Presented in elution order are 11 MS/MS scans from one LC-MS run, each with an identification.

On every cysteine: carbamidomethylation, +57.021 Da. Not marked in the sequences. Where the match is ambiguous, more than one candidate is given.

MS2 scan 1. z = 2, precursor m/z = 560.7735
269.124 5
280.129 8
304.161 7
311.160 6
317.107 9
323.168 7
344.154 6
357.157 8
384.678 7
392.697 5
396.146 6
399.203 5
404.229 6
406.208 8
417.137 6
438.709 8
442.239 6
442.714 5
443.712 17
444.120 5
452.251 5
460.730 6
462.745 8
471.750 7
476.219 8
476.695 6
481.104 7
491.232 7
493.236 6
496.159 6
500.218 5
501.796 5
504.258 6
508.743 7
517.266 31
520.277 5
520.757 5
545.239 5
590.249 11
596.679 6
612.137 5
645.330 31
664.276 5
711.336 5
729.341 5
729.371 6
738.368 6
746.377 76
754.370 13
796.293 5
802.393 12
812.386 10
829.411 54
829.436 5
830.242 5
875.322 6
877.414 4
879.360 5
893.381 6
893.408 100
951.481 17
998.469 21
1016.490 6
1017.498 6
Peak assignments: y2 (304.161), y4 (517.266), y5 (645.330), y5^2+ (323.168), y6 (746.377), y7 (893.408), b4 (476.219), y7-CH4SO (829.411), b3-H2O (357.157), internal TQN (344.154)
Putative IDs: {"NIM[+15.9949]TQNVER": "secure, 99%"}

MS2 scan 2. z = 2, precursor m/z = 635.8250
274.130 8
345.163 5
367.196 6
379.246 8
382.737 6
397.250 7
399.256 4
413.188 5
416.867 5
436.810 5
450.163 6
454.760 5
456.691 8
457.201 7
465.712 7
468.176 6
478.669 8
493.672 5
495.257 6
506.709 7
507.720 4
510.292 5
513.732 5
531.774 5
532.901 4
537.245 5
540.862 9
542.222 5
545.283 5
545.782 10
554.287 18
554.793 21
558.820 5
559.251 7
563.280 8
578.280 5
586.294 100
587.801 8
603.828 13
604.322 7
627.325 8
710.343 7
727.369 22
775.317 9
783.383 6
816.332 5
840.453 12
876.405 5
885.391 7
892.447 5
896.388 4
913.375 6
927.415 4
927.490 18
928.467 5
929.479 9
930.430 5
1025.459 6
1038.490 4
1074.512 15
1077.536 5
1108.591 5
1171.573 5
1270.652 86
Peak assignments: y3 (397.250), y6 (727.369), y7 (840.453), y8 (927.490), y9 (1074.512), y10 (1171.573), y10^2+ (586.294), y3-H2O (379.246), y6-NH3 (710.343), y10-CH4SO^2+ (554.287), b4-CH4SO (367.196), b4-H2O (413.188), prec-CH4SO^2+ (603.828), prec-NH3^2+ (627.325), internal PM[+15.9949]SLN (559.251), y10-CH4SO^2+ isotope (554.793)
Putative IDs: {"VPM[+15.9949]SLNSEHLK": "secure, 99%"}

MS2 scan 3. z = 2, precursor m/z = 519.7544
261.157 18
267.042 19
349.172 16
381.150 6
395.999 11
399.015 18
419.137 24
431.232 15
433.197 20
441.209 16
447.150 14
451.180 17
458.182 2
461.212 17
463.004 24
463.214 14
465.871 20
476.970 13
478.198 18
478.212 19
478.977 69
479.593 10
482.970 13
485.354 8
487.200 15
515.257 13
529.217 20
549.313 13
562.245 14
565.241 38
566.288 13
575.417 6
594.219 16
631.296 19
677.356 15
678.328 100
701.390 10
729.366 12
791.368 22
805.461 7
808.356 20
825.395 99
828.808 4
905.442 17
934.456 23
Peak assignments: y3 (349.172), y4 (478.212), y5 (565.241), y6 (678.328), y7 (825.395), internal SEDS (419.137)
Putative IDs: {"NVFLSEDSK": "secure, 99%"}

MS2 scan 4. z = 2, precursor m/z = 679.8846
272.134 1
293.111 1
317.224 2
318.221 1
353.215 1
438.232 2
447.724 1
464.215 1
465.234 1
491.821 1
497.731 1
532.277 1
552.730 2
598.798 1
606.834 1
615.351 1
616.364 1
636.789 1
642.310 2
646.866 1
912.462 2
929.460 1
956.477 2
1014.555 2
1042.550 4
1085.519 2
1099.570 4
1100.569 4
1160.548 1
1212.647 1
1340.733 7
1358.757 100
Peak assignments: y3 (317.224), y11^2+ (615.351), b5 (642.310), b8 (929.460), b8^2+ (465.234), b9 (1042.550), b10 (1099.570), b11 (1212.647), b11^2+ (606.834), a9 (1014.555), prec (1358.757), b10 isotope (1100.569)
Putative IDs: {"EQLRDISSIGLK": "probable, 90%"}

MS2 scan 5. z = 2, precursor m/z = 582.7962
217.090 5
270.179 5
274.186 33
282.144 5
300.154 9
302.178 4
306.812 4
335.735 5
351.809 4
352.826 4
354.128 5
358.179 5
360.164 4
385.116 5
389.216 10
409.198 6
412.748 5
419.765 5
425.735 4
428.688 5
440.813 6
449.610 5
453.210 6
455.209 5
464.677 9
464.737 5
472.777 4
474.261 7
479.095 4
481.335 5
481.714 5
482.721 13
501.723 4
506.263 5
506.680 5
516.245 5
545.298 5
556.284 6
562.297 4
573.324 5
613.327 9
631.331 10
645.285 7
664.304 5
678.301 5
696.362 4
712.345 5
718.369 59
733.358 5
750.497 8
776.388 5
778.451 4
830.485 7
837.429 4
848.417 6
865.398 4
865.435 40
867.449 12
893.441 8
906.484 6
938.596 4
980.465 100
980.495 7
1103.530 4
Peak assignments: y2 (274.186), y3 (389.216), y5 (631.331), y6 (718.369), y7 (865.435), y8 (980.465), b3 (300.154), b7 (776.388), y5-H2O (613.327), y7-NH3 (848.417), b3-H2O (282.144), b5-H2O (516.245), b6-H2O (645.285)
Putative IDs: {"ALDFSELDVR": "secure, 99%"}

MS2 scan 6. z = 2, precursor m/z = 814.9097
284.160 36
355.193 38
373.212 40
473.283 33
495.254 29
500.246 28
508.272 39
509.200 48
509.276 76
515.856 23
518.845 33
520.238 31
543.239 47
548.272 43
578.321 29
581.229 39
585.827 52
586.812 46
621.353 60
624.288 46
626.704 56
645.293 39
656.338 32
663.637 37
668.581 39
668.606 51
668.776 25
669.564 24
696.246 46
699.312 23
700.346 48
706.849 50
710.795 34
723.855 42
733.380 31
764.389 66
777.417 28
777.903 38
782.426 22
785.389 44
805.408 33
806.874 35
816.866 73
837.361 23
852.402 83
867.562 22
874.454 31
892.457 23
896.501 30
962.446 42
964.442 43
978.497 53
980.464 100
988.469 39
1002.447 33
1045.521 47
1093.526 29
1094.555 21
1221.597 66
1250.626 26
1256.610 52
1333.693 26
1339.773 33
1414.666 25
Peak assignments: y4 (495.254), y5 (624.288), y7 (852.402), y8 (980.464), y10 (1256.610), y12 (1414.666), b4 (373.212), b7 (777.417), b8 (892.457), y8-H2O (962.446), b3-H2O (284.160), b4-H2O (355.193), internal YLQD (520.238)
Putative IDs: {"ITSAYLQDIENAYK": "secure, 99%"}

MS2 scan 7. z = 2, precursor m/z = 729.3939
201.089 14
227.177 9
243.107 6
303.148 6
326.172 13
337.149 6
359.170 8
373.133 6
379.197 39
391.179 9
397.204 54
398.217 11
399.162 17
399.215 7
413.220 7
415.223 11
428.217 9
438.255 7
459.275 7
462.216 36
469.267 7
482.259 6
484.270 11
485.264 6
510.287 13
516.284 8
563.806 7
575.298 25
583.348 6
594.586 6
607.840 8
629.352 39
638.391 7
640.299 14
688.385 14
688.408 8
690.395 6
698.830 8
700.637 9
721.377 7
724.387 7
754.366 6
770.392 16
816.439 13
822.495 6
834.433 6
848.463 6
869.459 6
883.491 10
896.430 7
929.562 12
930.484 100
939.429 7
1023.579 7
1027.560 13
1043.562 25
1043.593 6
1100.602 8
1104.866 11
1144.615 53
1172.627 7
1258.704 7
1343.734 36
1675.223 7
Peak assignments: y3 (391.179), y4 (462.216), y5 (575.298), y6 (688.385), y7 (816.439), y8 (930.484), y9 (1043.562), y10 (1144.615), y11^2+ (629.352), b2 (201.089), b4 (415.223), b7 (770.392), b8 (883.491), y10-H2O^2+ (563.806), b4-H2O (397.204), b5-H2O (510.287), internal NQ (243.107)
Putative IDs: {"EAITINQLLADEK": "secure, 99%"}

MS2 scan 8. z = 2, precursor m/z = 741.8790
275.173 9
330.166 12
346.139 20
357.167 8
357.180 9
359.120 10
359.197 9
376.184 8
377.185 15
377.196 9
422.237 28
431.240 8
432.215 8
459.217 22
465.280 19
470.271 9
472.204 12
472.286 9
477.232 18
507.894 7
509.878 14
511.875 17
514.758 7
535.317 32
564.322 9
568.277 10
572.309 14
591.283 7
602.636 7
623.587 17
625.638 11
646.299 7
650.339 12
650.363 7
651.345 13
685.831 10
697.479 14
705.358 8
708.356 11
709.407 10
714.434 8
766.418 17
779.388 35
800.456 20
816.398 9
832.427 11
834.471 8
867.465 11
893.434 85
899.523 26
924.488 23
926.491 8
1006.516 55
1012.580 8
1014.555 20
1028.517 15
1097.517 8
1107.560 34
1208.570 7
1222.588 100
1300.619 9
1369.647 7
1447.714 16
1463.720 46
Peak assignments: y2 (275.173), y3 (422.237), y4 (535.317), y5 (650.339), y6 (779.388), y7 (893.434), y8 (1006.516), y9 (1107.560), y10 (1222.588), y11 (1369.647), b3 (376.184), b4 (477.232), b10 (1208.570), b4-H2O (459.217), b5-H2O (572.309), internal DTL (330.166), internal NED (359.120), internal LNED (472.204)
Putative IDs: {"LFDTLNEDLFQK": "secure, 99%"}
Probably co-isolated: ELNLDVSIQLPSR, charge 2, m/z 742.41; its peaks: y4 (472.286), y7 (800.456), y8 (899.523), y9 (1014.555)

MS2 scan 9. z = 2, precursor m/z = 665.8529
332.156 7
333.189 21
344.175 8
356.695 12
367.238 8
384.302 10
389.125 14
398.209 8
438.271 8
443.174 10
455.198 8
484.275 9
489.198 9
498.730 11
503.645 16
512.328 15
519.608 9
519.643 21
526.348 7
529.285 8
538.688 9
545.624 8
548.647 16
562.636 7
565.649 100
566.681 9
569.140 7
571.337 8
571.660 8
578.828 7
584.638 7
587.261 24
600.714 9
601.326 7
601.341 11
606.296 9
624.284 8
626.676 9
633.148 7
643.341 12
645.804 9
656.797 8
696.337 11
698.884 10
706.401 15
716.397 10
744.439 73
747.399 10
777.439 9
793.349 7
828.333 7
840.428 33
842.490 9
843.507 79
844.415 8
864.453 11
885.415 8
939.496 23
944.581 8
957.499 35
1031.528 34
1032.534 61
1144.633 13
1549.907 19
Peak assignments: y2 (333.189), y6 (744.439), y7 (843.507), y10 (1144.633), b4 (389.125), b6 (587.261), b9 (885.415)
Putative IDs: {"DASDVVINAIWK": "secure, 99%"}
Probably co-isolated: IPNIYAIGDVVAGPM[+15.9949]LAHK, charge 3, m/z 665.69; its peaks: b5 (601.326), y8 (840.428), y9 (939.496), b9 (957.499)

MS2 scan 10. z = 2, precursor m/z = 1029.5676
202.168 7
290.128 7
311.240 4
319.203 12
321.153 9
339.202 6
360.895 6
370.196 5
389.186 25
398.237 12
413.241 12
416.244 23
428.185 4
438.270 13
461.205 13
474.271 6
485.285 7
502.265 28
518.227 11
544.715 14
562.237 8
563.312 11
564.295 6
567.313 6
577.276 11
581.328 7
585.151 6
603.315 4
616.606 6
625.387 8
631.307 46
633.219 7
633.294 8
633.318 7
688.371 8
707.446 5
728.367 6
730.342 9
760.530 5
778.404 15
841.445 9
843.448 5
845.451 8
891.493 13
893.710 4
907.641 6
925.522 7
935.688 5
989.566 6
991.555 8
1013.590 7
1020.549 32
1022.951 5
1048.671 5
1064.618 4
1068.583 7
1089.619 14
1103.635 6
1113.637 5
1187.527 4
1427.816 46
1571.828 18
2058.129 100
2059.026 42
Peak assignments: y3 (319.203), y4 (416.244), y5 (563.312), y7 (778.404), y8 (891.493), y10 (1089.619), y13 (1427.816), b4 (389.186), b5 (502.265), b6 (631.307), b7 (728.367), b8 (841.445), b10 (1068.583), y4-H2O (398.237), b5-CH4SO (438.270), b6-CH4SO (567.313), b11-CH4SO (1103.635), a5 (474.271), a6 (603.315), prec-H2O^2+ (1020.549), prec (2058.129), internal PLQ (339.202)
Putative IDs: {"AM[+15.9949]AVLEPLQVVITNFPATK": "secure, 99%"}

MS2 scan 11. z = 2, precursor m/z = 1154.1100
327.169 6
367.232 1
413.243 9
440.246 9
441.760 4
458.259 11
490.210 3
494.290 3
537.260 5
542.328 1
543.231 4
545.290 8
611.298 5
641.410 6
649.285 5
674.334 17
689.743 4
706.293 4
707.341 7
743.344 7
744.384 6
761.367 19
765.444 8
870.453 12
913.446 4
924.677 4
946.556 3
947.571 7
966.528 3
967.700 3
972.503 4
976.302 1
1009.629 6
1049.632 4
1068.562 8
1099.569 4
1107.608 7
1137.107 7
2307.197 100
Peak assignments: y4 (494.290), y7 (765.444), y10 (1107.608), b5 (458.259), b6 (545.290), b7 (674.334), b8 (761.367), b12 (1099.569), b4-H2O (327.169), b5-H2O (440.246), b8-H2O (743.344), prec (2307.197)
Putative IDs: {"TATALSESPLGATVQDALSSFLK": "probable, 90%"}

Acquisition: The sample was prepared from Bos taurus. The study follows proteome changes across preimplantation development of bovine embryos produced in vivo in superovulated, inseminated donor cows. Pools of embryos at successive stages (8-12 cell, morula, compact morula, blastocyst in these runs) were compared by label-free spectral counting, with pairwise comparisons between consecutive stages. enzyme=trypsin. For these measurements the instrument was timsTOF Pro.